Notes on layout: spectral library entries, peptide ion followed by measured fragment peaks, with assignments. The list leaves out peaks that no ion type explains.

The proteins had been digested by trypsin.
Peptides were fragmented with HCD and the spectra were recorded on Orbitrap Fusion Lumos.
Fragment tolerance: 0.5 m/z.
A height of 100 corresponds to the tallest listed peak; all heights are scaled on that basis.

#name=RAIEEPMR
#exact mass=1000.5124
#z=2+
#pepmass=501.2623
# mass	Int. [%]	assignment
157.10	14	y1-H2O
175.11	47	y1
211.18	4	b2-NH3
289.17	4	y2-NH3
341.19	7	b3
386.25	22	y3-NH3
387.17	6	y3-NH3 isotope
403.27	63	y3
404.27	13	y3 isotope
442.34	6	a4
470.34	32	b4
532.30	23	y4
533.28	10	y4 isotope
571.37	22	a5
581.38	4	b5-H2O
582.36	19	b5-NH3
583.27	6	b5-NH3 isotope
599.39	100	b5
600.40	36	b5 isotope
661.32	11	y5
662.42	4	y5 isotope
774.46	30	y6
775.45	11	y6 isotope
799.50	30	a7
810.42	5	b7-NH3
827.45	35	b7
845.47	42	y7
846.49	20	y7 isotope
//
Confidence: 99%

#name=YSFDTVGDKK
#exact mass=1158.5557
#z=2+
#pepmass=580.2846
# mass	Int. [%]	assignment
223.14	54	a2
233.14	12	b2-H2O
251.14	36	b2
257.24	4	y2-H2O
275.26	36	y2
380.17	9	b3-H2O
390.28	6	y3
446.40	9	y8-H2O^2+
447.30	30	y4
448.31	6	y4 isotope
455.42	29	y8^2+
498.99	37	y9^2+
513.26	9	b4
546.41	20	y5
547.57	8	y5 isotope
571.50	14	precursor-H2O^2+
647.45	46	y6
648.41	14	y6 isotope
744.47	9	y7-H2O
762.47	72	y7
763.43	28	y7 isotope
891.60	10	y8-H2O
909.56	100	y8
910.51	50	y8 isotope
978.49	9	y9-H2O
996.55	85	y9
997.51	45	y9 isotope
//
Confidence: 99%

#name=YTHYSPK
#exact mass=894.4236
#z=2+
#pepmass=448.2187
# mass	Int. [%]	assignment
226.18	13	y2-H2O
237.11	45	a2
244.19	46	y2
265.14	11	b2
316.35	100	y5^2+
331.30	38	y3
366.81	70	y6^2+
384.20	13	b3-H2O
402.17	30	b3
403.26	11	b3 isotope
476.29	15	y4-H2O
494.27	47	y4
495.23	13	y4 isotope
631.38	62	y5
632.33	25	y5 isotope
634.32	15	b5-H2O
652.31	51	b5
653.27	14	b5 isotope
732.41	44	y6
733.41	26	y6 isotope
//
Confidence: 99%

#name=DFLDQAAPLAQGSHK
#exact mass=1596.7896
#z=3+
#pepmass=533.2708
# mass	Int. [%]	assignment
235.12	73	a2
263.09	28	b2
371.16	6	y3
376.20	8	b3
410.20	9	y4-H2O or y8-H2O^2+
419.37	40	y8^2+
428.33	13	y4
454.61	9	y9^2+
490.36	6	y10^2+
491.29	6	b4
554.50	7	y11^2+
556.33	6	y5
612.06	14	y12^2+
627.33	23	y6
628.28	9	y6 isotope
668.65	13	y13^2+
690.38	7	b6
740.47	9	y7
820.39	6	y8-NH3
837.53	100	y8
838.47	41	y8 isotope
908.50	29	y9
909.52	13	y9 isotope
979.49	16	y10
980.51	9	y10 isotope
//
Confidence: 99%